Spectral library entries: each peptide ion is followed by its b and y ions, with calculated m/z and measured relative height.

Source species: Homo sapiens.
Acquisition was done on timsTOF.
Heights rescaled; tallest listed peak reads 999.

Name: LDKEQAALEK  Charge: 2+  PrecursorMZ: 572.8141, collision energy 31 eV
229.1183	244	b2
276.1554	374	y2
357.2133	235	b3
389.2395	235	y3
460.2766	300	y4
486.2558	191	b4
531.3137	491	y5
614.3144	382	b5
659.3723	999	y6
685.3515	435	b6
756.3887	199	b7
788.4149	926	y7
869.4727	321	b8
916.5098	467	y8
998.5153	231	b9
1031.5367	138	y9

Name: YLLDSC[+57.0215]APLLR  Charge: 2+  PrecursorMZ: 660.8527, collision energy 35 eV
277.1547	379	b2
390.2387	235	b3
498.3398	473	y4
505.2657	154	b4
569.3770	999	y5
592.2977	438	b5
729.4076	536	y6
816.4396	368	y7
823.3655	130	b7
920.4182	130	b8
931.4666	315	y8
1033.5023	343	b9
1044.5507	137	y9
1157.6348	207	y10

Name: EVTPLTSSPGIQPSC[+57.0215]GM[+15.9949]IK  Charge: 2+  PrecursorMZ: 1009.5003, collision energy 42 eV
728.3825	279	b7
808.3692	999	y7
815.4146	477	b8
1203.5861	486	y11
1210.6313	936	b12

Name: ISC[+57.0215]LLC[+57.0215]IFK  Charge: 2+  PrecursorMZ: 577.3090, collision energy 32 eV
294.1812	553	y2
361.1540	514	b3
407.2653	463	y3
474.2381	279	b4
567.2960	999	y4
680.3800	324	y5
747.3528	374	b6
793.4641	770	y6
860.4368	273	b7
953.4947	435	y7
1040.5267	837	y8

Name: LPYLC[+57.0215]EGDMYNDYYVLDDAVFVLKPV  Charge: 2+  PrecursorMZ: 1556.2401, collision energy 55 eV
343.2340	980	y3
456.3181	999	y4
702.4549	481	y6
872.5604	236	y8
1079.4536	236	b9
1215.6984	434	y11

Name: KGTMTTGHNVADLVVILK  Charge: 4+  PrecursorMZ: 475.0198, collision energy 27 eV
260.1969	395	y2
287.1714	401	b3
342.7545	539	y6^2
373.2809	246	y3
407.6974	529	b8^2
464.7189	150	b9^2
472.3493	523	y4
514.2531	599	b10^2
519.2595	144	b5
549.7717	742	b11^2
571.4178	497	y5
607.2852	999	b12^2
663.8271	785	b13^2
677.3287	224	b7
684.5018	246	y6
713.3614	502	b14^2
799.5287	411	y7
814.3876	305	b8
928.4305	256	b9
1027.4989	379	b10
1213.5630	305	b12

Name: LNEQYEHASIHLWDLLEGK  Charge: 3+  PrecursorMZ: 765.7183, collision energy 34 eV
204.1343	402	y2
228.1343	213	b2
333.1768	343	y3
357.1768	508	b3
446.2609	213	y4
485.2354	505	b4
555.8007	302	y9^2
559.3450	343	y5
593.2804	323	b10^2
612.3428	481	y10^2
648.2988	405	b5
655.8588	814	y11^2
661.8098	271	b11^2
674.3719	446	y6
691.3774	251	y12^2
718.3519	999	b12^2
759.9068	409	y13^2
777.3414	213	b6
811.3915	343	b13^2
824.4281	323	y14^2
860.4512	251	y7
868.9050	611	b14^2
905.9598	937	y15^2
914.4003	316	b7
925.4470	172	b15^2
969.9891	367	y16^2
973.5353	525	y8
981.9891	141	b16^2
985.4374	172	b8
1034.5104	632	y17^2
1046.5104	306	b17^2
1072.4694	326	b9
1075.0211	312	b18^2
1091.5319	536	y18^2
1110.5942	185	y9
1185.5535	151	b10
1223.6783	175	y10
1322.6124	113	b11
1435.6964	357	b12

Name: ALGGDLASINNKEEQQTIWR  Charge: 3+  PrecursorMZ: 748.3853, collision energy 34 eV
361.1983	231	y2
414.1983	278	b5
474.2823	365	y3
527.2824	270	b6
575.3300	525	y4
598.3195	182	b7
609.3173	340	y9^2
642.3331	291	b13^2
666.3387	188	y10^2
685.3515	155	b8
703.3886	131	y5
706.8544	250	b14^2
723.3602	294	y11^2
779.9023	199	y12^2
798.4356	261	b9
823.4183	582	y13^2
831.4471	193	y6
858.9368	528	y14^2
915.4789	131	y15^2
960.4897	234	y7
972.9923	264	y16^2
1001.5031	308	y17^2
1030.0138	999	y18^2
1086.5558	163	y19^2
1089.5323	82	y8
1217.6273	131	y9
1331.6703	264	y10
1445.7131	101	y11

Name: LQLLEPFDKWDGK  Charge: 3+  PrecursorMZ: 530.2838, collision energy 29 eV
242.1499	812	b2
319.1612	458	y3
355.2340	916	b3
496.7455	888	y8^2
505.2405	583	y4
561.2667	999	y9^2
597.3607	548	b5
617.8088	888	y10^2
633.3355	375	y5
674.3508	506	y11^2
738.3801	347	y12^2
748.3624	562	y6
895.4308	368	y7
992.4836	389	y8
1121.5262	354	y9

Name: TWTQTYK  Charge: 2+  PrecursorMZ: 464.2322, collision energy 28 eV
288.1343	141	b2
310.1761	112	y2
389.1819	48	b3
411.2238	121	y3
517.2405	122	b4
539.2824	54	y4
640.3301	999	y5
781.3516	38	b6
826.4094	128	y6

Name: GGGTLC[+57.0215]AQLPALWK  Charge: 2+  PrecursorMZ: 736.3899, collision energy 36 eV
273.1194	366	b4
333.1921	685	y2
386.2034	323	b5
446.2762	148	y3
517.3133	685	y4
546.2341	262	b6
614.3661	968	y5
617.2712	222	b7
727.4501	236	y6
745.3298	157	b8
855.5087	702	y7
858.4138	196	b9
926.5458	559	y8
955.4666	192	b10
1026.5037	209	b11
1086.5764	999	y9
1139.5878	476	b12
1199.6605	445	y10

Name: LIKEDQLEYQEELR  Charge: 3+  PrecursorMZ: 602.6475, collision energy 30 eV
288.2030	205	y2
417.2456	370	y3
419.2087	979	y6^2
484.3130	302	b4
540.2720	409	y8^2
546.2882	999	y4
566.7979	565	b9^2
599.3399	775	b5
604.3013	497	y9^2
674.3468	551	y5
695.3484	448	b11^2
726.3361	171	y11^2
727.3985	809	b6
790.3835	906	y12^2
837.4101	629	y6
840.4825	234	b7
966.4527	648	y7
969.5251	292	b8
1079.5367	136	y8
1132.5885	263	b9

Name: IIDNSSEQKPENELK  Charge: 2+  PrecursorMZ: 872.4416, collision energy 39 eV
227.1754	943	b2
456.2453	971	b4
503.2824	840	y4
543.2773	523	b5
632.3250	458	y5
729.3777	392	y6
759.3519	999	b7
857.4727	738	y7
887.4105	486	b8
1015.5055	336	b9
1201.6060	458	y10
1288.6379	392	y11
1402.6809	318	y12
1517.7078	607	y13